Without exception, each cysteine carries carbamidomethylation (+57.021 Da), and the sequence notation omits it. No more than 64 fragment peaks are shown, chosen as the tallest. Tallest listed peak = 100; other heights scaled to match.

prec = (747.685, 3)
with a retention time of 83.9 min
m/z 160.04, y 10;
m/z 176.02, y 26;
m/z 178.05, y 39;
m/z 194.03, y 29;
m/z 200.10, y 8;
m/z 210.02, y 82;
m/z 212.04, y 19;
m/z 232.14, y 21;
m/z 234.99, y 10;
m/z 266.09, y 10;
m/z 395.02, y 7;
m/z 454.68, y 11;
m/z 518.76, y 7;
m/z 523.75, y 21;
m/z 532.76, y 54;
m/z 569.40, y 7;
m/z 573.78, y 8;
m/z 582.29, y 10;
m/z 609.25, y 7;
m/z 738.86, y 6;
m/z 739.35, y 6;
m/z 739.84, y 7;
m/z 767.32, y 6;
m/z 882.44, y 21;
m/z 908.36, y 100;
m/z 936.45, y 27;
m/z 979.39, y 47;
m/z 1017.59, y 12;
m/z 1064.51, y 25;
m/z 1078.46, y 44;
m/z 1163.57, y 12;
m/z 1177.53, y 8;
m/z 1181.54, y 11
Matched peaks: b2+ (200.10) | y2+ (232.14) | y8++ (454.68) | b11-H2O++ (523.75) | b11++ (532.76) | b12-NH3++ (573.78) | b12++ (582.29) | y5+ (609.25) | y8+ (908.36) | b10+ (936.45) | y9+ (979.39) | b11+ (1064.51) | y10+ (1078.46) | b12+ (1163.57) | y11+ (1177.53)
Suggested sequence: QALSHAEAGAQVVAPSDMMDGR
Probability correct: 90%
Could also be: none
Modified residues: none | Molecular formula: C91H149N29O33S2 | Monoisotopic mass: 2240.0314 Da | Intensity explained: 56% | Cleavages seen: 8 of 21 | From protein: Delta-aminolevulinic acid dehydratase (hemB, Q59643) | Protein positions: 160-181 | Protein's organism: Pseudomonas aeruginosa

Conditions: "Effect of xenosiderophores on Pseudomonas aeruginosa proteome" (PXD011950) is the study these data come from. Source species: Pseudomonas aeruginosa PAO1. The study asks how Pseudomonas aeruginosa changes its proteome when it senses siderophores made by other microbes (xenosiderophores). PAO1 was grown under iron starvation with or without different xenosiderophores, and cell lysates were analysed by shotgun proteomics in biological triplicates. The sample: strain: PAO1; material: cell lysate; medium: iron-starvation medium. Proteins were subjected to digestion with trypsin. Data acquired on Q Exactive.